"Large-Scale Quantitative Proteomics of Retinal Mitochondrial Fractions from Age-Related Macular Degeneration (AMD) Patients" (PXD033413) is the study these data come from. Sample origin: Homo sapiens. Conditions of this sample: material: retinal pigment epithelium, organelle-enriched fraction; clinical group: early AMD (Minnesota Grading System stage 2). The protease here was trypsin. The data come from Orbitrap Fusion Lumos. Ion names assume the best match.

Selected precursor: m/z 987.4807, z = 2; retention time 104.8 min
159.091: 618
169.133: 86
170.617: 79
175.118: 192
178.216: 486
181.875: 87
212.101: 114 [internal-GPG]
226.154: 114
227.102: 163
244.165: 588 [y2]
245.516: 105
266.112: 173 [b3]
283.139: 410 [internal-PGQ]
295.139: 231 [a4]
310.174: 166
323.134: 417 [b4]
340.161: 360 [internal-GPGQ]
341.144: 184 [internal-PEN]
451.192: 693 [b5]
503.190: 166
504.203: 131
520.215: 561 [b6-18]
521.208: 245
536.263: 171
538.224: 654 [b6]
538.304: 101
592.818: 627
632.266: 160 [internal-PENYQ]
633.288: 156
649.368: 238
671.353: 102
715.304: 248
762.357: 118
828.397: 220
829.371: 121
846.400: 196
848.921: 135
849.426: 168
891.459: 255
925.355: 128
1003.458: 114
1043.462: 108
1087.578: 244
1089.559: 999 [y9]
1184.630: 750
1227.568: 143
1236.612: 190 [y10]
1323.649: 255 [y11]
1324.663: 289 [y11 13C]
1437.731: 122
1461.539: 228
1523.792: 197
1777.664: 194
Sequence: [-17.0265]-QGPGQSLSFPENYQTLPK [90%]
PTMs: cyclisation to pyroglutamate on the N-terminus
Formula: C89H132N22O29
Calculated mass: 1972.9531 Da
Bonds covered: 8 of 17
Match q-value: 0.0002
Protein: Pleckstrin homology domain-containing family A member 7 (PLEKHA7, Q6IQ23)
Protein positions: 458-475
Protein's organism: Homo sapiens
Stretches of unproven order: Q1-P3, P10-L16, P17-K18
Looks chimeric with: KPEDWDEEMDGEWEPPVIQNPEYK (3+), giving 226.154 b2; 310.174 y2; 891.459 y7; 1087.578 y9; 1184.630 y10; 1461.539 b12